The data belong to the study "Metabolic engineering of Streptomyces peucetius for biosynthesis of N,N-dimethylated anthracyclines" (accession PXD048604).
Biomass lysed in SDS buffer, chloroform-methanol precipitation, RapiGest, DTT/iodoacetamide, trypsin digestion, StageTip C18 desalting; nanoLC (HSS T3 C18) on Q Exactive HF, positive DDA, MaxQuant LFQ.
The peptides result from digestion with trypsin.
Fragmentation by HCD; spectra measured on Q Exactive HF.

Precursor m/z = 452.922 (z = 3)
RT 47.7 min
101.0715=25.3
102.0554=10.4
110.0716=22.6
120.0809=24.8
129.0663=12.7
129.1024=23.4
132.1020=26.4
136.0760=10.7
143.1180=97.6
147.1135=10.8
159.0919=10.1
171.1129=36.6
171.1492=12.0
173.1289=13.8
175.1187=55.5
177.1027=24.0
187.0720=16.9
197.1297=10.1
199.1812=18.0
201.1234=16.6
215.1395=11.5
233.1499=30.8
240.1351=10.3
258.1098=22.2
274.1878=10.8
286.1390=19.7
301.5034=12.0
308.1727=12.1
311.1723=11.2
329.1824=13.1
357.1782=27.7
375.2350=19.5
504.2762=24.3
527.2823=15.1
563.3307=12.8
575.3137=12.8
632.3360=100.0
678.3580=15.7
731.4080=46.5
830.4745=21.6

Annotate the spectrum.
175.12 = y1 +R; 274.19 = y2 +V; 375.24 = y3 +T; 504.28 = y4 +E; 575.31 = y5 +A; 632.34 = y6 +G; 731.41 = y7 +V; 830.47 = y8 +V; 171.11 = b2 +GL; 357.18 = b4 +AD; 527.28 = b6 +AV; 143.12 = a2; 329.18 = a4; 101.07 = internal-GA-CO; 129.07 = internal-GA; 173.13 = internal-TV-CO; 187.07 = internal-AD; 201.12 = internal-TV; 258.11 = internal-ADA; 286.14 = internal-DAV; 102.06 = immonium E

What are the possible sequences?
GLADAVVVGAETVR (prob. 99%)

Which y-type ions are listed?
y1, y2, y3, y4, y5, y6, y7 and y8.